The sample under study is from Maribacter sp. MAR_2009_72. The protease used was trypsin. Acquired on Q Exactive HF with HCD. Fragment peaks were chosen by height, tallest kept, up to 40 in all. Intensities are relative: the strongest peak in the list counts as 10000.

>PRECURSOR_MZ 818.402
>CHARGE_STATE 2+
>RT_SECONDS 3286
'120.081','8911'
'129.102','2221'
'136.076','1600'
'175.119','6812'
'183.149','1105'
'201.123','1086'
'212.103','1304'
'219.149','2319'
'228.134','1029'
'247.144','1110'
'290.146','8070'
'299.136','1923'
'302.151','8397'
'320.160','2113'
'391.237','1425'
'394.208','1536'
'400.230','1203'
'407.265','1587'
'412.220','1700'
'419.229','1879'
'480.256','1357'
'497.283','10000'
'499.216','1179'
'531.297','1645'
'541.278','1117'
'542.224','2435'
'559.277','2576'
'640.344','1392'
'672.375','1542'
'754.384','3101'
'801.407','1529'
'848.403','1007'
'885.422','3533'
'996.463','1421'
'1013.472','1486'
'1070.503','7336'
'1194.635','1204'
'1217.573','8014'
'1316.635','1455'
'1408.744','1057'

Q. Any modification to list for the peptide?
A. Yes. Reportable: methylation on E10.

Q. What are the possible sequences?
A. {"ATFVFGQMNE[+14.0157]PPGAR": "fairly confident"}

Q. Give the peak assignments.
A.
- 120.081: imm. F
- 175.119: y1
- 219.149: int. FV-CO
- 247.144: int. FV
- 302.151: b3-H2O
- 320.160: b3
- 391.237: a4
- 400.230: y4
- 419.229: b4
- 480.256: y5-NH3
- 497.283: y5
- 640.344: y6
- 754.384: y7
- 885.422: y8
- 996.463: b9
- 1070.503: y10
- 1217.573: y11
- 1316.635: y12

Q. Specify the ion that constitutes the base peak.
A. m/z 497.283 corresponds to y5, i.e. the last 5 residues (PPGAR), charge 1+.

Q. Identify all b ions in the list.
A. b3, b4 and b9.

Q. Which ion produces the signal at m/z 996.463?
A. m/z 996.463 represents b9, namely the first 9 residues (ATFVFGQMN), charge 1+.

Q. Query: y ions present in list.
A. y1, y4, y5, y6, y7, y8, y10, y11 and y12.